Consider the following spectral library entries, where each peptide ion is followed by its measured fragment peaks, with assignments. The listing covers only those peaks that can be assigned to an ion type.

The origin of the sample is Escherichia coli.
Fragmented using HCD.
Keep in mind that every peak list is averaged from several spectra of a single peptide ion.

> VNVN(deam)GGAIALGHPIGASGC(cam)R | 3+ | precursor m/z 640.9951
1195.606 [20%] "y12"
1124.563 [20%] "y11"
1011.477 [44%] "y10"
954.461 [14%] "y9"
817.399 [100%] "y8"
804.898 [32%] "y17²⁺"
796.398 [6%] "y17-NH3²⁺"
747.390 [15%] "y16²⁺"
690.360 [5%] "y14²⁺"
607.260 [20%] "y6"
598.307 [16%] "y12²⁺"
485.236 [10%] "b5"
409.206 [6%] "y8²⁺"
313.187 [9%] "b3"
301.115 [16%] "internal-N(deam)GGA"
299.174 [6%] "internal-GGAI"
273.120 [7%] "internal-GASG"
268.167 [8%] "internal-PIG"
214.119 [85%] "b2"
197.093 [24%] "b2-NH3"
186.124 [27%] "a2"
175.119 [23%] "y1"
133.044 [10%] "imm. C(cam)"
Estimated probability: 0.99